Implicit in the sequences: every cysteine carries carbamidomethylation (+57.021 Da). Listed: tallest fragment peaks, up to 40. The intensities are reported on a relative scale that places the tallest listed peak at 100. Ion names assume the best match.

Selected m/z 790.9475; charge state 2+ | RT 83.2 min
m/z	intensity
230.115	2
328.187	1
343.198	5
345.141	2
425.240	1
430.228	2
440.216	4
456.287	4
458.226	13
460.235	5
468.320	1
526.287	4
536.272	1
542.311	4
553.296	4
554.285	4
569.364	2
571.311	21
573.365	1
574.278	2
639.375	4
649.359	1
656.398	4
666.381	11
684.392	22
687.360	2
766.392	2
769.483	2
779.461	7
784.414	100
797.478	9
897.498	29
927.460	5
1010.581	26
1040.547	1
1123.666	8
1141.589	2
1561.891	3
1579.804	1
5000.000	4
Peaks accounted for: y4 460.235, y5 +N 574.278, y6 +L 687.360, y7 +P 784.414, y8 +I 897.498, y9 +L 1010.581, y10 +L 1123.666, b4 458.226, b5 +L 571.311, b6 +L 684.392, b7 +I 797.478, b4-H2O 440.216, b5-H2O 553.296, b5-NH3 554.285, b6-H2O 666.381, b7-H2O 779.461, a4 430.228, a6 656.398, a7 769.483, internal TQ 230.115, internal TQL 343.198, internal DTQ 345.141, internal QLLI 468.320
Match: LDTQLLIPLNPMGR
Estimated confidence: 50%
Other candidates: LDTQLLLPLNPMGR (confidence 50%)

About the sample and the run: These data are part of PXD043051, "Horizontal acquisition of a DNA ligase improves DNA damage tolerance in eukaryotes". Sampled organism(s): Adineta vaga. Recorded for this sample: material: whole animal soluble protein extract. The peptides result from digestion with trypsin. The mass spectrometer used for acquisition was timsTOF Pro.